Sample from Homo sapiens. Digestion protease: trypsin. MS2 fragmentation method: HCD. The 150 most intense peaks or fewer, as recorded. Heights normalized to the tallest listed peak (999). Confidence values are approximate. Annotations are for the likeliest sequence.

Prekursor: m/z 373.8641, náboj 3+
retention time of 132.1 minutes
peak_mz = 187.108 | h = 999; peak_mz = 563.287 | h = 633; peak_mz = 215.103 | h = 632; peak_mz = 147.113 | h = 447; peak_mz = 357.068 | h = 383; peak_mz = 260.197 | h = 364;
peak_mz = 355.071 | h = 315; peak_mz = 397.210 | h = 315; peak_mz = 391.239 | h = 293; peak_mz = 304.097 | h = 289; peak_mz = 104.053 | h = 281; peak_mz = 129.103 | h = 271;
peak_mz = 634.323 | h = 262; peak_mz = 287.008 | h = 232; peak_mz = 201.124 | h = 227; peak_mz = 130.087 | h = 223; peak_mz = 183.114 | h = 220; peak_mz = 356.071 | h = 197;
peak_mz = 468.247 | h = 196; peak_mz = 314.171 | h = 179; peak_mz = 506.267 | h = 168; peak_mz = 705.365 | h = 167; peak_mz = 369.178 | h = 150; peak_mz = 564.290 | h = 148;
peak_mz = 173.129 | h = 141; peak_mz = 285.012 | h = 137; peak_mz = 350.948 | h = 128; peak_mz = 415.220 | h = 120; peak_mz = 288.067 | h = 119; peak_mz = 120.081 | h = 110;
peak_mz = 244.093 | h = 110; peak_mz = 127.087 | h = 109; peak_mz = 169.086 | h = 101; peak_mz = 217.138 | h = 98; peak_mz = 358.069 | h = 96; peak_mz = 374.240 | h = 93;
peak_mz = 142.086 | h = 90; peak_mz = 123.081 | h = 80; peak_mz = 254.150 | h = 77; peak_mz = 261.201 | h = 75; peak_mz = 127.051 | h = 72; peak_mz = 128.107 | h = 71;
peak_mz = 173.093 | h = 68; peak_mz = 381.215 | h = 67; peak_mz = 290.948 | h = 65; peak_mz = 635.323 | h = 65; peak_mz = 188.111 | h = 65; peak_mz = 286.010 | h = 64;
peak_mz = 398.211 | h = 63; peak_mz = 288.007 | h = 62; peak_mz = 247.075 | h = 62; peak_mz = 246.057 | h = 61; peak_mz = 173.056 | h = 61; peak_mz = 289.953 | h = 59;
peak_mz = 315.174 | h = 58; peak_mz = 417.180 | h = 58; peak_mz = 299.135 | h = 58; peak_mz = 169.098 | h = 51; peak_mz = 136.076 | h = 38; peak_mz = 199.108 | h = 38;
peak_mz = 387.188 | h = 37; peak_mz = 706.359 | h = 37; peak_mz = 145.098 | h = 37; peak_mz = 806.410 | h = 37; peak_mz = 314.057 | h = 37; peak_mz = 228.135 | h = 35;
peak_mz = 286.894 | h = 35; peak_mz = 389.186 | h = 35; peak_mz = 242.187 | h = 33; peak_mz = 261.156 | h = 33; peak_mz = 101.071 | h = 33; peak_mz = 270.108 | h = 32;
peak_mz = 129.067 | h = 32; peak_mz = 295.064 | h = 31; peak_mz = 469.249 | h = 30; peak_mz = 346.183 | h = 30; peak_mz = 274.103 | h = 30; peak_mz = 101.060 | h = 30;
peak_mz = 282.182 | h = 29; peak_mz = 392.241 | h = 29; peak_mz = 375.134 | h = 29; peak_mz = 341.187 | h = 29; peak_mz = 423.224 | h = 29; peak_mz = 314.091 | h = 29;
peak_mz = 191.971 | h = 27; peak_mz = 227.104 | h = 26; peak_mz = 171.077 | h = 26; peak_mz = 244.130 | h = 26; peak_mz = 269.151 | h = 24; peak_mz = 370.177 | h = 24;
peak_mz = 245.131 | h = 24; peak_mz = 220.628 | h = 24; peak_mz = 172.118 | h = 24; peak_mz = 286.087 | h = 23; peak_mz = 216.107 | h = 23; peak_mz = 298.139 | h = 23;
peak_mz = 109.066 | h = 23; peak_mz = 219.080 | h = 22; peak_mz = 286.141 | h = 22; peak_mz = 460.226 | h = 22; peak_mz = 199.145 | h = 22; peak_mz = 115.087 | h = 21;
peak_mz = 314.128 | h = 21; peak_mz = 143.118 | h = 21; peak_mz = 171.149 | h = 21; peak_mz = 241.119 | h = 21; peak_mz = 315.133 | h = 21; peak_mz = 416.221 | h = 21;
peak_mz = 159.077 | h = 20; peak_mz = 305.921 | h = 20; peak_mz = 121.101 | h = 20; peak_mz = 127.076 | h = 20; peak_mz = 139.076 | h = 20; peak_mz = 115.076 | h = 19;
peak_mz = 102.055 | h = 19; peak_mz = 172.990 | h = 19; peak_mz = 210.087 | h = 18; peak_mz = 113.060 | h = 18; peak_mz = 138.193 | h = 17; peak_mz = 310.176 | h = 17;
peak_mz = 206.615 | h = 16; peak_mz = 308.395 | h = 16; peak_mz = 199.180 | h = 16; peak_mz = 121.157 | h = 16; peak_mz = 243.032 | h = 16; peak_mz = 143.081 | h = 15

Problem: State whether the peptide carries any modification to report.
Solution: No, nothing to report.

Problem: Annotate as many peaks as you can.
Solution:
* 147.113 = y1
* 260.197 = y2
* 391.239 = y3
* 506.267 = y4
* 563.287 = y5
* 634.323 = y6
* 705.365 = y7
* 806.410 = y8
* 215.103 = b2
* 314.171 = b3
* 415.220 = b4
* 129.103 = y1-H2O
* 130.087 = y1-NH3
* 242.187 = y2-H2O
* 397.210 = b4-H2O
* 468.247 = b5-H2O
* 187.108 = a2
* 101.071 = internal-AG-CO
* 115.087 = internal-AA-CO
* 129.067 = internal-AG
* 143.081 = internal-AA
* 145.098 = internal-TA-CO
* 171.149 = internal-VV-CO
* 173.056 = internal-GD
* 173.093 = internal-TA
* 173.129 = internal-VT-CO
* 183.114 = internal-VT-H2O
* 199.145 = internal-VV
* 201.124 = internal-VT
* 217.138 = internal-ML-CO
* 219.080 = internal-DM-CO
* 244.093 = internal-AGD
* 244.130 = internal-TAA
* 245.131 = internal-ML
* 247.075 = internal-DM
* 304.097 = internal-GDM
* 315.133 = internal-AAGD
* 375.134 = internal-AGDM
* 417.180 = internal-GDML
* 104.053 = M immonium
* 188.111 = a2 13C
* 216.107 = b2 13C
* 261.201 = y2 13C
* 315.174 = b3 13C
* 392.241 = y3 13C
* 398.211 = b4-H2O 13C
* 416.221 = b4 13C
* 469.249 = b5-H2O 13C
* 564.290 = y5 13C
* 635.323 = y6 13C

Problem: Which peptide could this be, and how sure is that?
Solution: DVVTAAGDMLK (confidence 0.99)